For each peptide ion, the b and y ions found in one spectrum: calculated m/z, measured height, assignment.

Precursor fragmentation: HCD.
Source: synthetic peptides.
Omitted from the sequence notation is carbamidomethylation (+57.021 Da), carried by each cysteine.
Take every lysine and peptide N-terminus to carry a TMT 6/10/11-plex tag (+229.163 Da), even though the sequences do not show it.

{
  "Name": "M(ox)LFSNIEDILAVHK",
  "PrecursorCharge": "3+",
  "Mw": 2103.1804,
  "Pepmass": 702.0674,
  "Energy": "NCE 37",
  "mz_values": [257.171,306.705,342.224,376.276,377.206,398.766,455.308,490.290,512.821,513.335,612.403,637.358,683.440,724.390,796.524,838.433,909.608,951.517,1024.635,1080.560,1153.678,1195.587,1308.671,1421.755,1492.792],
  "intensity_values": [51,14,12,65,5,10,5,10,2,100,43,23,55,10,27,47,4,10,6,4,4,40,7,2,1],
  "label": ["y2++","y3++","y4++","y1","b1","y5++","y6++","b2","y7++","y2","y3","b3","y4","b4","y5","b5","y6","b6","y7","b7","y8","b8","b9","b10","b11"]
}

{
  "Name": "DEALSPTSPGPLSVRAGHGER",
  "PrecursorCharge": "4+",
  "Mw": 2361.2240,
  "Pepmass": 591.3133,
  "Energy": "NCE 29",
  "mz_values": [175.119,181.095,345.197,393.551,412.558,444.909,473.920,474.240,484.755,539.953,541.297,545.277,568.964,589.823,618.334,658.361,666.860,710.376,745.393,760.900,809.426,852.942,943.493,1030.525],
  "intensity_values": [3,6,1,5,1,24,7,8,2,28,1,24,4,11,18,41,100,37,46,20,29,4,2,1],
  "label": ["y1","y3++","b1","y11+++","y12+++","y13+++","y14+++","b2","y9++","y16+++","y10++","b3","y17+++","y11++","y12++","b4","y13++","y14++","b5","y15++","y16++","y17++","b7","b8"]
}

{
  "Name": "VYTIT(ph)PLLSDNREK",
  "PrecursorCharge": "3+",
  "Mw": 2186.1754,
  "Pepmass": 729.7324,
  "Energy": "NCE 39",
  "mz_values": [329.239,331.213,376.276,388.235,445.748,489.264,492.302,505.318,545.806,593.350,602.348,650.875,706.434,775.462,890.489,977.521,1300.742],
  "intensity_values": [43,3,35,93,3,6,19,15,11,26,3,100,14,10,6,7,8],
  "label": ["b1","y3++","y1","y4++","y5++","y6++","b2","y2","y7++","b3","y8++","y9++","b4","y4","y5","y6","y9"]
}

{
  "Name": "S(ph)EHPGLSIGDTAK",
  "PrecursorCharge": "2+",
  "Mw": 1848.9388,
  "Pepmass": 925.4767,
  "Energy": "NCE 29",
  "mz_values": [376.276,397.169,447.313,526.211,548.361,594.345,662.875,663.270,663.387,720.409,833.493,920.525,1033.609,1090.631,1187.683,1324.742],
  "intensity_values": [57,13,13,6,76,14,10,32,10,32,14,23,6,8,100,9],
  "label": ["y1","b1","y2","b2","y3","y10++","y11++","b3","y4","y5","y6","y7","y8","y9","y10","y11"]
}

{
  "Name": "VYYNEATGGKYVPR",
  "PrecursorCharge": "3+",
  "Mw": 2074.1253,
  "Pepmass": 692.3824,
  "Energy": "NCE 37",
  "mz_values": [175.119,272.172,329.239,371.240,474.795,492.302,503.306,534.303,553.830,589.348,653.869,655.365,710.891,769.408,771.422,792.423,852.953,873.954,898.451,902.488,951.014,969.488,1005.604,1070.536,1106.652,1177.689,1184.578,1420.775],
  "intensity_values": [53,52,100,10,5,62,10,11,10,37,5,40,15,45,23,27,27,38,29,11,12,12,11,4,12,14,4,5],
  "label": ["y1","y2","b1","y3","y6++","b2","y7++","y4","y8++","y9++","y10++","b3","y11++","b4","b10++","y12++","b11++","y13++","b5","b12++","b13++","b6","y7","b7","y8","y9","b9","y11"]
}

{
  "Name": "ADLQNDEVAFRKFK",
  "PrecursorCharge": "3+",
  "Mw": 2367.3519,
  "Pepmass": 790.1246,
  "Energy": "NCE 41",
  "mz_values": [301.207,376.276,416.234,440.805,518.855,523.344,529.318,592.389,657.377,677.442,741.964,771.420,799.477,856.498,880.602,886.447,920.528,977.070,1015.489,1114.558,1185.595],
  "intensity_values": [26,43,100,2,3,13,17,3,17,10,24,7,3,4,6,25,3,9,10,3,2],
  "label": ["b1","y1","b2","y3++","y4++","y2","b3","y5++","b4","y7++","y8++","b5","y9++","y10++","y3","b6","y11++","y12++","b7","b8","b9"]
}

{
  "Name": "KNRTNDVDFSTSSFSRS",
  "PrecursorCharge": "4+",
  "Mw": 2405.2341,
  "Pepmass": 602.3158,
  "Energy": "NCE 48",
  "mz_values": [106.050,262.151,286.529,294.218,349.183,351.239,358.226,396.568,429.290,429.591,467.933,496.251,536.835,583.283,587.428,594.349,643.883,670.315,701.396,771.363,858.395,1005.464],
  "intensity_values": [7,13,4,13,22,8,9,100,6,5,55,38,15,51,5,72,10,39,73,25,11,5],
  "label": ["y1","y2","b3+++","b1++","y3","b2++","b5+++","b6+++","b3++","b7+++","b8+++","y4","b5++","y5","b1","b6++","b7++","y6","b8++","y7","y8","y9"]
}